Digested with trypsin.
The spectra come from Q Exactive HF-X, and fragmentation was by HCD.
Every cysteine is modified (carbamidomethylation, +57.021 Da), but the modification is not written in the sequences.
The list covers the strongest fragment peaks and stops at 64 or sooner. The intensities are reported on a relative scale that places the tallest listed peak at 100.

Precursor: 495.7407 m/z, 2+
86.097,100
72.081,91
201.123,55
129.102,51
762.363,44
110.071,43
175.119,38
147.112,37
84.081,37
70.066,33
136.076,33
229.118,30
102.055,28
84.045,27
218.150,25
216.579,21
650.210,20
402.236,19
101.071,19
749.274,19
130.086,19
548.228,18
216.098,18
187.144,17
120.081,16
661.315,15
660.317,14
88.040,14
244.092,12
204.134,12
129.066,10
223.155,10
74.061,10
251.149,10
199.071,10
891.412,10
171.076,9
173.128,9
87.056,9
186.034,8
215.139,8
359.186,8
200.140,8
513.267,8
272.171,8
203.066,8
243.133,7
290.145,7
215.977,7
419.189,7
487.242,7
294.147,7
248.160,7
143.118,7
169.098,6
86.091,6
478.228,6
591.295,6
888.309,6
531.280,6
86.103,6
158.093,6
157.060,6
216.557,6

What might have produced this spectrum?
VETLEEDR
Chance of being right: 99%
Runners-up: none close

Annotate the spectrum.
ion	m/z
y1 +R	175.119
y2 +D	290.145
y3 +E	419.189
y4 +E	548.228
y5 +L	661.315
y6 +T	762.363
y7 +E	891.412
b2 +VE	229.118
y1-NH3	158.093
a2	201.123
immonium V	72.081
immonium T	74.061
immonium E-H2O	84.045
immonium L/I	86.097
immonium D	88.040
immonium E	102.055

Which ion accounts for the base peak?
The ion immonium L/I accounts for m/z 86.097: the immonium ion of leucine or isoleucine.

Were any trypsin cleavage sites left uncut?
None were missed.

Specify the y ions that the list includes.
y1, y2, y3, y4, y5, y6 and y7.